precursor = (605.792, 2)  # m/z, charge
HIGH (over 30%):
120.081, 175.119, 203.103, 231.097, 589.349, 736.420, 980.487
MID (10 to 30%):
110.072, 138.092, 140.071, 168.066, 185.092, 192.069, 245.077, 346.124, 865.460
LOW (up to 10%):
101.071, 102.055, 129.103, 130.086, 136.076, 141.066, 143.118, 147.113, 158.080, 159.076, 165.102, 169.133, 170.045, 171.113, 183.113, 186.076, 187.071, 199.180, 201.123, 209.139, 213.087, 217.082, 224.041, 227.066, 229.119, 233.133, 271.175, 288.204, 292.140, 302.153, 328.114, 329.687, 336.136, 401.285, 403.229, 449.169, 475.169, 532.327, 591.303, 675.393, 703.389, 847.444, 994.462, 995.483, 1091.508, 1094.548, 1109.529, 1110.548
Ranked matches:
* TEDEFGMILR [99%]
Calculated monoisotopic mass: 1209.5700 Da
Matched intensity: 69%
Backbone bonds with an ion: 9 of 9
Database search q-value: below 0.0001
Protein: Type III pantothenate kinase (coaX, P37564)
Position in protein: 35-44
Protein's organism: Bacillus subtilis
Order not shown by the fragments: none
Peak assignments: 102.055: Imm-E; 120.081: Imm-F; 175.119: y1; 203.103: a2; 213.087: b2-H2O; 217.082: internal ED-CO; 227.066: internal ED-H2O; 231.097: b2; 245.077: internal ED; 271.175: y2-NH3; 288.204: y2; 302.153: internal GMI; 328.114: b3-H2O; 336.136: internal FGM; 346.124: b3; 401.285: y3; 449.169: internal DEFG; 475.169: b4; 532.327: y4; 589.349: y5; 736.420: y6; 847.444: y7-H2O; 865.460: y7; 980.487: y8; 1109.529: y9

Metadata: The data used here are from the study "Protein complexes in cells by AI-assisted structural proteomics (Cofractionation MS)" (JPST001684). The biological source of the sample is Bacillus subtilis subsp. subtilis str. 168. The sample: strain: 168. Proteolysis was carried out with trypsin. Spectra from Q Exactive.